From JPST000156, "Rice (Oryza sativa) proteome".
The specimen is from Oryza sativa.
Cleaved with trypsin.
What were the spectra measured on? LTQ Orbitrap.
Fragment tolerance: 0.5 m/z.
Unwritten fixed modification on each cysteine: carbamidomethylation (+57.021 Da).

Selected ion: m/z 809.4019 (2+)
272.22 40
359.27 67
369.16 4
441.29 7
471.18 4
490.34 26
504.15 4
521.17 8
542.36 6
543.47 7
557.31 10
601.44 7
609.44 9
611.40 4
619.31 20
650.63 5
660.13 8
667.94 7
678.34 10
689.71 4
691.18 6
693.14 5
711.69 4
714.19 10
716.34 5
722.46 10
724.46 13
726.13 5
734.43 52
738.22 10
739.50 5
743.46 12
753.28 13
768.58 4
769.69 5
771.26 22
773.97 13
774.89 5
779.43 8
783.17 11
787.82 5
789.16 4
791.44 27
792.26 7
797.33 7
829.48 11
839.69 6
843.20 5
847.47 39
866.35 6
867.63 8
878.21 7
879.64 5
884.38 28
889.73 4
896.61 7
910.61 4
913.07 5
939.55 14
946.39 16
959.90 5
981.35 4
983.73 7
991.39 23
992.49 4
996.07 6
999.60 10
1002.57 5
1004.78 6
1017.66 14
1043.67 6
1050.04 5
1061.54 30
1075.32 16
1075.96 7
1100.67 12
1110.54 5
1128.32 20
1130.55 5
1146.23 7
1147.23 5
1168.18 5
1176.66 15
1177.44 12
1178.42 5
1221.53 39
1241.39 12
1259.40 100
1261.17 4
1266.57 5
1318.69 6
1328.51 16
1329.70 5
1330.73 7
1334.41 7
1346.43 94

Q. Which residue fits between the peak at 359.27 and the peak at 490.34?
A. Measured gap 131.07 versus residue mass 131.04: a match to methionine (M).

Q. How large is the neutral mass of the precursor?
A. With 1.00728 as the proton mass, (m/z − 1.00728) × 2 = 1616.789 Da.

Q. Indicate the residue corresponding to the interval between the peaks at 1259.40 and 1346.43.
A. That is a gap of 87.03, so it matches serine (S) (residue mass 87.03).

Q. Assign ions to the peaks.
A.
y2+ +PR: 272.22
y3+ +S: 359.27
y4+ +M: 490.34
y5+ +E: 619.31
y6+ +D: 734.43
y7+ +L: 847.47
y8+ +V: 946.39
y9+ +D: 1061.54
y10+ +C: 1221.53
y12++ +LL: 724.46
b5+: 557.31
b7+ +DV: 771.26
b8+ +L: 884.38
b9+ +D: 999.60
b11+ +EM: 1259.40
b12+ +S: 1346.43
y6-H2O+: 716.34
y7-H2O+: 829.48
b7-H2O+: 753.28
b10-H2O+: 1110.54
b12-H2O+: 1328.51
a7+: 743.46
a10+: 1100.67
b12-H2O+ 13C: 1329.70

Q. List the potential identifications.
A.
- GILLCDVLDEMSPR, 99%

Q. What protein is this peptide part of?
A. Os06g0719600 protein (P0541C02.38-1, Q5Z4H5), residues 225 to 238; number of other genes with the same peptide: 6.

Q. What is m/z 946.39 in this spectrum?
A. The ion at m/z 946.39 is y8+, corresponding to the last 8 residues (VLDEMSPR), charge 1+.

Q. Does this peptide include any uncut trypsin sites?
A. The peptide contains none.